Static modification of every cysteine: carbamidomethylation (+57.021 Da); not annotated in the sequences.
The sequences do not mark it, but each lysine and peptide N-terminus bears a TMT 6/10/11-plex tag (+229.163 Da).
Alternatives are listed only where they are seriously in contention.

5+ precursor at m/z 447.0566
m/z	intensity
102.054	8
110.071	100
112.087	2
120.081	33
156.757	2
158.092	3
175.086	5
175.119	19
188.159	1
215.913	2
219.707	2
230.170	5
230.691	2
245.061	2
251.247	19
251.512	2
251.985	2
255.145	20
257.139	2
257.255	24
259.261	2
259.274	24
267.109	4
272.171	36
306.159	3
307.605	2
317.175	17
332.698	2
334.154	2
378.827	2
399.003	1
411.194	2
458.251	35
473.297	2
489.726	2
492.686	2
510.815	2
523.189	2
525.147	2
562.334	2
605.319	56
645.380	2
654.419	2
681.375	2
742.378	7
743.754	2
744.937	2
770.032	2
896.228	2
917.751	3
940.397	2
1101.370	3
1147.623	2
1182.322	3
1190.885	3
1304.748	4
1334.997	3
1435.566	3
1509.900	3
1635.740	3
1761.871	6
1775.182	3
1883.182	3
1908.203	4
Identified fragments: 175.119: y1 +R | 272.171: y2 +P | 458.251: y3 +W | 605.319: y4 +F | 742.378: y5 +H | 158.092: y1-17 | 255.145: y2-17 | 267.109: internal EH | 306.159: internal FW-28 | 334.154: internal FW | 645.380: internal KDAT | 102.054: immonium E | 110.071: immonium H | 112.087: immonium R-17 | 120.081: immonium F | 230.170: whole tag
Putative IDs:
#1 KKDATEEHFWPR	0.99
Chemical formula: C94[13C]12H162N23[15N]3O26; Precursor mass error: -0.0 ppm; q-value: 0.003; Species: Mytilus galloprovincialis; Measured neutral mass: 2230.247 Da; Order not shown by the fragments: K1-E7

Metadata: Sample source (organism): Mytilus galloprovincialis. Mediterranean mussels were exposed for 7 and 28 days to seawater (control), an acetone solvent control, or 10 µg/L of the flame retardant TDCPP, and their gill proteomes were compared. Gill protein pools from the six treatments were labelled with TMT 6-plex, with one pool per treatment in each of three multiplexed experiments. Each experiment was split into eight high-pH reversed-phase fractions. Proteolysis was carried out with trypsin. These spectra were measured on LTQ Orbitrap Elite.